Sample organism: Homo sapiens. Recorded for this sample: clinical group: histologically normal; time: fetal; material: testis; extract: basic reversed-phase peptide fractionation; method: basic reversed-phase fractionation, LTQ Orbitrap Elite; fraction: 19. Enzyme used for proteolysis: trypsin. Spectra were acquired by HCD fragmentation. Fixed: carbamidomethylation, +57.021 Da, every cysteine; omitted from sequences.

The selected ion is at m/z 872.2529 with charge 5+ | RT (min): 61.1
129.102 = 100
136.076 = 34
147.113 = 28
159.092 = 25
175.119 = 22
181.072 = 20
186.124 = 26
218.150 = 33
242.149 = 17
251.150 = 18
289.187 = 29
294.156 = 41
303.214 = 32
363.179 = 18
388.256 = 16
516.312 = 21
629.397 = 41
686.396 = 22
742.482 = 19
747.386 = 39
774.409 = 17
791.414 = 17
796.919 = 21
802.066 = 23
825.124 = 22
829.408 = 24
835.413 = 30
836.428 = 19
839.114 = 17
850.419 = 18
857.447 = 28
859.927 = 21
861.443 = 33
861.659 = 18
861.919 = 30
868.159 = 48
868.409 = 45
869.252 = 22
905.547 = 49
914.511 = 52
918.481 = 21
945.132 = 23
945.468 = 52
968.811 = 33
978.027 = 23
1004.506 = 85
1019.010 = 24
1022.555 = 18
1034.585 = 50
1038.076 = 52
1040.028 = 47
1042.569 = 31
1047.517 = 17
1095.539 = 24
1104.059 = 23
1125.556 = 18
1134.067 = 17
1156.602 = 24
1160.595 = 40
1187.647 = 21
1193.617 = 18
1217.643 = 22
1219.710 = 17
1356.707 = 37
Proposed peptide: (+43.01)-YRPLILDQWQHVELSDGTAHTITDAYAGKEYIIQVAAK 99%
Modified residues: carbamylation on the N-terminus; Molecular formula: C197H302N52O60; Matched intensity: 52%; Bonds covered: 24 of 37; Protein: Ciliary neurotrophic factor receptor subunit alpha (CNTFR, P26992); Observed mass: 4356.228 Da; Order not fixed by the main ion series: Y1-R2, P3-I5, L6-D7, W9-Q10, L14-D16, T18-H20, I22-D24, Y26-A27, G28-K29
Assigned peaks:
129.102 = 100 (y(1)-H2O)
136.076 = 34 (Imm-Y)
147.113 = 28 (y(1))
159.092 = 25 (Imm-W)
175.119 = 22 (?)
181.072 = 20 (?)
186.124 = 26 (int. GK)
218.150 = 33 (y(2))
242.149 = 17 (int. IQ)
251.150 = 18 (?)
289.187 = 29 (y(3))
294.156 = 41 (?)
303.214 = 32 (?)
363.179 = 18 (b(2))
388.256 = 16 (y(4))
516.312 = 21 (y(5))
629.397 = 41 (y(6))
686.396 = 22 (b(5))
742.482 = 19 (y(7))
747.386 = 39 (b(11)++)
774.409 = 17 (y(22)+++)
791.414 = 17 (?)
796.919 = 21 (b(12)++)
802.066 = 23 (?)
825.124 = 22 (?)
829.408 = 24 (?)
835.413 = 30 (b(21)+++)
836.428 = 19 (?)
839.114 = 17 (?)
850.419 = 18 (?)
857.447 = 28 (?)
859.927 = 21 (?)
861.443 = 33 (b(13)++)
861.659 = 18 (?)
861.919 = 30 (?)
868.159 = 48 (?)
868.409 = 45 (?)
869.252 = 22 (?)
905.547 = 49 (y(8))
914.511 = 52 (b(7))
918.481 = 21 (?)
945.132 = 23 (b(24)+++)
945.468 = 52 (b(24)+++ iso1)
968.811 = 33 (b(25)+++)
978.027 = 23 (y(18)++)
1004.506 = 85 (?)
1019.010 = 24 (b(16)++)
1022.555 = 18 (?)
1034.585 = 50 (y(9))
1038.076 = 52 (?)
1040.028 = 47 (?)
1042.569 = 31 (b(8))
1047.517 = 17 (b(17)++)
1095.539 = 24 (?)
1104.059 = 23 (?)
1125.556 = 18 (?)
1134.067 = 17 (?)
1156.602 = 24 (?)
1160.595 = 40 (?)
1187.647 = 21 (?)
1193.617 = 18 (?)
1217.643 = 22 (?)
1219.710 = 17 (y(11))
1356.707 = 37 (b(10))